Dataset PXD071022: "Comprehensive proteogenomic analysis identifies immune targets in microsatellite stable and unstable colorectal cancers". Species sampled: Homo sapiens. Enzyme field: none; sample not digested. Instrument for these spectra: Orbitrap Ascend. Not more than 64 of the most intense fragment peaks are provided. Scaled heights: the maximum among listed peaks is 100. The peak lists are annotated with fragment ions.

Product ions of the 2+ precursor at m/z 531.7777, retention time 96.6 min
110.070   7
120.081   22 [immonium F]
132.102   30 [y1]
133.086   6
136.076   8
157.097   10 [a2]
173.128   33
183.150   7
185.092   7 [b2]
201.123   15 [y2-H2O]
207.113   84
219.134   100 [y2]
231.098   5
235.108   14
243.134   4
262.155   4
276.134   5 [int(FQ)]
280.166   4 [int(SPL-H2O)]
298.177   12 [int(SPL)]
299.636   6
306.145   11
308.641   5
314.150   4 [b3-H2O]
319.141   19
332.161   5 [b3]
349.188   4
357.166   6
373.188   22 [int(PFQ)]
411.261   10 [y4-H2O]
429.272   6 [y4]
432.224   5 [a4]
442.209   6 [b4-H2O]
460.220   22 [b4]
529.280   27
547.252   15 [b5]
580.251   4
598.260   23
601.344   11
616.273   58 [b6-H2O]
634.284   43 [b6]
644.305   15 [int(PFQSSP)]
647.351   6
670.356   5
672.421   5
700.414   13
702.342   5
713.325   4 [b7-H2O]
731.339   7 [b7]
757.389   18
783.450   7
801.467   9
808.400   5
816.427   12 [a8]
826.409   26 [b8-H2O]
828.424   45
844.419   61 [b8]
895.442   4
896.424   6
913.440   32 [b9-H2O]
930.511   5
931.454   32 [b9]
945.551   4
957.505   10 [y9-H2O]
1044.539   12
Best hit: SPFQSSPLSL
Reliability: firm
Modified residues: none | Elemental formula: C48H75N11O16 | Backbone bonds with an ion: 8 of 9 | Species: Homo sapiens | Order taken from the database: S1-P2